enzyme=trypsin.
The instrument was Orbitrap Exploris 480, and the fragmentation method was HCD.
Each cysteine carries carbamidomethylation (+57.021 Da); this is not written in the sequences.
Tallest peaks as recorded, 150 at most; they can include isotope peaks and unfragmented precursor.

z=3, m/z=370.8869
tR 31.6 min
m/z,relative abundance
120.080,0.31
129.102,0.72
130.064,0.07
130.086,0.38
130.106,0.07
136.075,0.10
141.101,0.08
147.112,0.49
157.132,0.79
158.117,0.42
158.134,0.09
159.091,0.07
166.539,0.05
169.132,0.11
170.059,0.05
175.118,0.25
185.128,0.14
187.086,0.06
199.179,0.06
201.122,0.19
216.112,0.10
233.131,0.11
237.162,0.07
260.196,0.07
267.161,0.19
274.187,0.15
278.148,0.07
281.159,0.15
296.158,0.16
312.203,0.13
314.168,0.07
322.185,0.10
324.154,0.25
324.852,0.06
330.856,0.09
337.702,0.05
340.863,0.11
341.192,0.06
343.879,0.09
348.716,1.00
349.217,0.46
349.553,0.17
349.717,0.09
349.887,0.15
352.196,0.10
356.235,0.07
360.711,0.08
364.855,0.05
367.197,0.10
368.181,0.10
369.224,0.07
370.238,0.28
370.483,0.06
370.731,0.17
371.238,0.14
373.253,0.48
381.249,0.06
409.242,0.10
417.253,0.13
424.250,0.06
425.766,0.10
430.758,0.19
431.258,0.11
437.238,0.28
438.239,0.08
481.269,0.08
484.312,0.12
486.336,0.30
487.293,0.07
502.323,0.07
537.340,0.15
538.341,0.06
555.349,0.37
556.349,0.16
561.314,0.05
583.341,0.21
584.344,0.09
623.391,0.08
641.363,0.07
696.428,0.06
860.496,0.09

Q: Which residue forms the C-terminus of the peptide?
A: It is arginine (R).

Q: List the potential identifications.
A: M[Oxidation]LLNHLVVR (0.99)

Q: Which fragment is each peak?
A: 373.253 [y3] | 486.336 [y4] | 175.118 [y1] | 349.553 [precursor-CH4SO(3+)] | 274.187 [y2] | 349.887 [precursor-CH4SO(3+) 13C] | 312.203 [y5(2+)] | 417.253 [y7-NH3(2+)] | 233.131 [a2] | 425.766 [y7(2+)] | 360.711 [y6-NH3(2+)] | 623.391 [y5] | 369.224 [y6(2+)] | 561.314 [b5-CH4SO]

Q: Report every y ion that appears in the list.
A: y1, y2, y3, y4, y5, y6 and y7.

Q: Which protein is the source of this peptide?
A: Protein let-418 (let-418, G5EBZ4), residues 1068 to 1076.

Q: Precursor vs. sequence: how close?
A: Referenced to the computed m/z of 370.8866, the error is +0.8 ppm.

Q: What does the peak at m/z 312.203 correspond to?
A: m/z 312.203 = y5(2+); the last 5 residues (HLVVR), charge 2+.